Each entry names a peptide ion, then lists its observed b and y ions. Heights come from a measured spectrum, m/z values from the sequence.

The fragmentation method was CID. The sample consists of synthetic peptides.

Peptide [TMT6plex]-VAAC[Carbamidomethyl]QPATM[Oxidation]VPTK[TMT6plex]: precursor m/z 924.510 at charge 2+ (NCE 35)
<peaks>
1. (1519.78, 14) y12
2. (1472.74, 4) b12
3. (1448.74, 10) y11
4. (1377.71, 13) y10
5. (1274.64, 48) b10
6. (1217.68, 7) y9
7. (1175.58, 15) b9
8. (1089.62, 55) y8
9. (1028.54, 11) b8
10. (992.56, 3) y7
11. (927.49, 4) b7
12. (856.45, 4) b6
13. (820.48, 7) y5
14. (760.39, 16) y12++
15. (759.40, 74) b5
16. (673.44, 16) y4
17. (631.34, 21) b4
18. (574.38, 100) y3
19. (545.31, 1) y8++
20. (477.32, 3) y2
21. (471.31, 15) b3
22. (400.28, 14) b2
23. (376.28, 13) y1
24. (329.24, 10) b1
</peaks>

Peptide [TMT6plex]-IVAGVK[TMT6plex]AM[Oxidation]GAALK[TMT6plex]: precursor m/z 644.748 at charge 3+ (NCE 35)
<peaks>
1. (1263.79, 1) y8
2. (1097.74, 3) b7
3. (1026.71, 1) b6
4. (906.53, 11) y7
5. (835.49, 8) y6
6. (795.49, 100) y12++
7. (778.98, 38) b12++
8. (745.96, 56) y11++
9. (722.44, 37) b11++
10. (710.44, 45) y10++
11. (688.46, 42) y5
12. (686.92, 41) b10++
13. (681.93, 6) y9++
14. (669.45, 15) b5
15. (651.40, 7) b9++
16. (632.40, 35) y8++
17. (631.43, 15) y4
18. (570.38, 18) b4
19. (560.40, 31) y3
20. (549.38, 56) b7++
21. (513.36, 89) b3
22. (489.36, 28) y2
23. (442.32, 38) b2
24. (418.25, 1) y6++
25. (376.28, 35) y1
26. (344.73, 8) y5++
27. (343.25, 55) b1
28. (316.22, 4) y4++
29. (188.64, 3) y1++
</peaks>

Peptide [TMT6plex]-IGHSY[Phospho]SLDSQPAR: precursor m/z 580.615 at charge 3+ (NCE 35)
<peaks>
1. (1203.50, 2) y10
2. (1116.47, 5) y9
3. (954.43, 2) b6
4. (873.44, 34) y8
5. (867.40, 2) b5
6. (786.41, 19) y7
7. (783.36, 14) b12++
8. (747.85, 9) b11++
9. (699.30, 24) y12++
10. (673.33, 68) y6
11. (670.79, 3) y11++
12. (635.29, 14) b9++
13. (624.37, 6) b4
14. (602.26, 17) y10++
15. (591.77, 84) b8++
16. (558.30, 100) y5
17. (537.33, 74) b3
18. (534.26, 12) b7++
19. (477.72, 48) b6++
20. (471.27, 10) y4
21. (437.22, 2) y8++
22. (434.20, 58) b5++
23. (400.28, 18) b2
24. (343.25, 46) b1
25. (337.17, 2) y6++
26. (312.69, 14) b4++
27. (269.17, 13) b3++
28. (246.16, 2) y2
29. (175.12, 7) y1
</peaks>

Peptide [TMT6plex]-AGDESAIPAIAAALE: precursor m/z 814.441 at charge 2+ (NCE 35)
<peaks>
1. (1367.74, 4) b13
2. (1296.70, 8) b12
3. (1225.66, 8) b11
4. (1155.63, 8) y12
5. (1154.63, 20) b10
6. (1041.54, 8) b9
7. (873.45, 100) b7
8. (868.51, 8) y9
9. (760.37, 8) b6
10. (755.43, 64) y8
11. (474.26, 8) y5
</peaks>

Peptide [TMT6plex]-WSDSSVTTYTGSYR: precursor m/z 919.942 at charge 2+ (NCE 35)
<peaks>
1. (1664.76, 5) b13
2. (1501.70, 3) b12
3. (1423.63, 27) y13
4. (1414.67, 2) b11
5. (1357.65, 4) b10
6. (1336.60, 9) y12
7. (1256.60, 5) b9
8. (1221.57, 100) y11
9. (1134.54, 9) y10
10. (1093.54, 6) b8
11. (1047.51, 8) y9
12. (992.49, 9) b7
13. (948.44, 19) y8
14. (891.44, 14) b6
15. (847.39, 8) y7
16. (792.37, 15) b5
17. (746.35, 8) y6
18. (705.34, 7) b4
19. (618.31, 89) b3
20. (583.28, 5) y5
21. (503.28, 7) b2
22. (482.24, 3) y4
23. (416.25, 12) b1
24. (338.18, 1) y2
</peaks>